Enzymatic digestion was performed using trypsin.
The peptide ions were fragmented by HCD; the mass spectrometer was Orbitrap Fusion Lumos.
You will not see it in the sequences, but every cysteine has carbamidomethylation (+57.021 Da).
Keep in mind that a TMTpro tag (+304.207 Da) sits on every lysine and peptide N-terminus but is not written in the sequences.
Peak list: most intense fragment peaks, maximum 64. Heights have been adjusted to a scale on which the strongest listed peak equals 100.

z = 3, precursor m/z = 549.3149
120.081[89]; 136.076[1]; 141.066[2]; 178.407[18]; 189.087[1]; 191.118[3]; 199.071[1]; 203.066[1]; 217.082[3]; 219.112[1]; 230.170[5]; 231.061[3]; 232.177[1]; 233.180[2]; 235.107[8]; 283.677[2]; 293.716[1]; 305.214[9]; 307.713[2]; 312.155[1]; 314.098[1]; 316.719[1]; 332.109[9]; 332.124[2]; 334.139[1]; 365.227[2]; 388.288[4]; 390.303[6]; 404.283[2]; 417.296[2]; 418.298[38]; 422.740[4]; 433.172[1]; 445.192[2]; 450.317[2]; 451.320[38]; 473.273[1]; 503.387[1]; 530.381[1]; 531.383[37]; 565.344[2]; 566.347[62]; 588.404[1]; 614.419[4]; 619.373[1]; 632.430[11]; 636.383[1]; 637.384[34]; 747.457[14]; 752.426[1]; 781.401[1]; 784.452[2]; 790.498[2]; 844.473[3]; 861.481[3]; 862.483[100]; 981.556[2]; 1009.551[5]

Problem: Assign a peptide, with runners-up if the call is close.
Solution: ILTDDFADK
Probability: 99%

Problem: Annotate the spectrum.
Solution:
120.081  F immonium
189.087  internal TD-CO
191.118  internal FA-CO
199.071  internal TD-H2O
203.066  internal DD-CO
217.082  internal TD
219.112  internal FA
231.061  internal DD
283.677  y2²⁺
305.214  intact tag
314.098  internal TDD-H2O
332.109  internal TDD
334.139  internal DFA
390.303  a1
418.298  b1
445.192  internal LTDD
451.320  y1
503.387  a2
531.383  b2
566.347  y2
614.419  b3-H2O
619.373  y3-H2O
632.430  b3
637.384  y3
747.457  b4
784.452  y4
844.473  b5-H2O
862.483  b5
981.556  a6
1009.551  b6

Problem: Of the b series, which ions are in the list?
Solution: b1, b2, b3, b4, b5 and b6.

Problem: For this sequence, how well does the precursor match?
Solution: The theoretical value, m/z 549.3146, yields a relative error of +0.5 ppm.

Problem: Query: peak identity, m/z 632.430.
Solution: At m/z 632.430: b3, corresponding to the first 3 residues (ILT), charge 1+.